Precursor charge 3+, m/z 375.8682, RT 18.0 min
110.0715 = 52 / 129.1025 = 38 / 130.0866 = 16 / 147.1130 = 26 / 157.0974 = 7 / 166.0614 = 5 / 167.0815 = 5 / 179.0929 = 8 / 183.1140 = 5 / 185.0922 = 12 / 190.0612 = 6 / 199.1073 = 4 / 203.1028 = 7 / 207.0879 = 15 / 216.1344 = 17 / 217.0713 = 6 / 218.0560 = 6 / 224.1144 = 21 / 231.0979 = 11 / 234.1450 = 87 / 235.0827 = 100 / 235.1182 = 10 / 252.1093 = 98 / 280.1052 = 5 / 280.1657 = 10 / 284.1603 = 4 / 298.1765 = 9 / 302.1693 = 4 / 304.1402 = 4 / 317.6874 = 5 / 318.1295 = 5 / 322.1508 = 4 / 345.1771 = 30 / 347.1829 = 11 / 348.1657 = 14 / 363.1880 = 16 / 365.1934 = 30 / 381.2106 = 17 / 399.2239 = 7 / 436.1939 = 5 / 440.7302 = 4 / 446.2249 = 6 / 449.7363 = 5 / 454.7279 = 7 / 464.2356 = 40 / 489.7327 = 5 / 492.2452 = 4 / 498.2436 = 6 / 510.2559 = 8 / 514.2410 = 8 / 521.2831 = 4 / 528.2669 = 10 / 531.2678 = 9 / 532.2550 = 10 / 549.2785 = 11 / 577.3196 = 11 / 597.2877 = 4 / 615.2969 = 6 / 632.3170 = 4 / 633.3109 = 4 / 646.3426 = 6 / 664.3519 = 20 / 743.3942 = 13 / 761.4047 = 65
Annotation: {"y1 +K": 147.1130, "y2 +S": 234.1450, "y3 +E": 363.1880, "y4 +T": 464.2356, "y5 +L": 577.3196, "y6 +S": 664.3519, "y7 +P": 761.4047, "y8++ +H": 449.7363, "b3 +LNH": 365.1934, "b5 +PS": 549.2785, "y1-H2O": 129.1025, "y1-NH3": 130.0866, "y2-H2O": 216.1344, "y3-H2O": 345.1771, "y4-H2O": 446.2249, "y6-H2O": 646.3426, "y7-H2O": 743.3942, "y8-H2O++": 440.7302, "y9-NH3++": 498.2436, "b3-H2O": 347.1829, "b3-NH3": 348.1657, "b5-H2O": 531.2678, "b5-NH3": 532.2550, "a5": 521.2831, "int. PS-CO": 157.0974, "int. PS-H2O": 167.0815, "int. PS": 185.0922, "int. TE-CO": 203.1028, "int. NH-CO": 224.1144, "int. TE": 231.0979, "int. HP": 235.1182, "int. NH": 252.1093, "int. PSL-H2O": 280.1657, "int. SLT-H2O": 284.1603, "int. PSL": 298.1765, "int. SLT": 302.1693, "int. HPS-H2O": 304.1402, "int. TES": 318.1295, "int. HPS": 322.1508, "int. PSLT": 399.2239, "int. NHPS": 436.1939, "int. PSLTE": 528.2669, "int. PSLTES": 615.2969, "imm(H)": 110.0715}
Proposed peptide: LNHPSLTESK [0.99]
Theoretical neutral mass: 1124.5826 Da | Precursor mass error: +0.2 ppm | Cleavages seen: 8 of 9 | Observed mass: 1124.583 Da | Stretches of unproven order: L1-N2

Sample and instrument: Sample details: run type: standard. Fragmentation used: HCD. Origin: chemical peptide synthesis.